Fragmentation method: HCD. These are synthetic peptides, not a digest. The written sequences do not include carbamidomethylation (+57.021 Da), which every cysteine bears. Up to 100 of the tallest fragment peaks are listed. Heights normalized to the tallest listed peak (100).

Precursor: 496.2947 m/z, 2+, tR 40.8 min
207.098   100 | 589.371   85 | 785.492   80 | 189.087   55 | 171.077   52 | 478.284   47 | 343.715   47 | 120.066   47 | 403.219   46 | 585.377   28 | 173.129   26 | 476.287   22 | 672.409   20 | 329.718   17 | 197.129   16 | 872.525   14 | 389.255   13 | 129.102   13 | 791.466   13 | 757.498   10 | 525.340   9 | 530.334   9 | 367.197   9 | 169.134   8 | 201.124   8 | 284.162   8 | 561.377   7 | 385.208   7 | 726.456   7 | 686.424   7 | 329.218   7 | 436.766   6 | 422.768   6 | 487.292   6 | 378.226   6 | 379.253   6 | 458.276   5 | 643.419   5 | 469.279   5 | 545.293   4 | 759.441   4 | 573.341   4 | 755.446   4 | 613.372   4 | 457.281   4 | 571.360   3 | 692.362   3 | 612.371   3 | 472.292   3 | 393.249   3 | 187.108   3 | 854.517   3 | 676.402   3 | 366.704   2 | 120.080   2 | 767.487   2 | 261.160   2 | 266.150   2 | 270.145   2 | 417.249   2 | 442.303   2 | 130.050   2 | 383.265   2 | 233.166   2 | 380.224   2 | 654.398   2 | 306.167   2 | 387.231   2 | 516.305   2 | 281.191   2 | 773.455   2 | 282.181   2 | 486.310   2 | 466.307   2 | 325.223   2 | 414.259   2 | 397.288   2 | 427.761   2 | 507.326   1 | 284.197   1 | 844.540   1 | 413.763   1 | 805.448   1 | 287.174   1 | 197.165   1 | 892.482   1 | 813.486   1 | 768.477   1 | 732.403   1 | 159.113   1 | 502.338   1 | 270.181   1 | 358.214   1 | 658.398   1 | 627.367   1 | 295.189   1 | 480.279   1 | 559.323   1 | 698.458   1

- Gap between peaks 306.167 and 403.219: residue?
  Difference 97.052, in line with proline (P) (residue mass 97.053).

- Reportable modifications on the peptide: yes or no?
  No modifications to list.

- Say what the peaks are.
  y1+ (120.066), imm. F (120.080), internal VS-CO (159.113), internal PV-CO (169.134), a2+ (173.129), internal VS (187.108), y2-H2O+ (189.087), internal PV (197.129), b2+ (201.124), y2+ (207.098), internal FI-CO (233.166), internal FI (261.160), internal PVS-H2O (266.150), internal PVS (284.162), b5++ (295.189), y3+ (306.167), b3+ (329.218), b6++ (343.715), internal FIP (358.214), y4-H2O+ (385.208), y7-H2O++ (387.231), internal IKF (389.255), b7++ (393.249), y4+ (403.219), b8-H2O++ (427.761), b8++ (436.766), internal FIPV (457.281), b4-H2O+ (458.276), b4+ (476.287), internal KFIP (486.310), precursor-H2O++ (487.292), internal IKFI (502.338), y5+ (516.305), a5+ (561.377), b5-H2O+ (571.360), b5+ (589.371), b6+ (686.424), a7+ (757.498), b7-H2O+ (767.487), y7-H2O+ (773.455), b7+ (785.492), y7+ (791.466), b8-H2O+ (854.517), b8+ (872.525)

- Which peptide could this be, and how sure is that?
  #1 SIKFIPVST | firm, 99%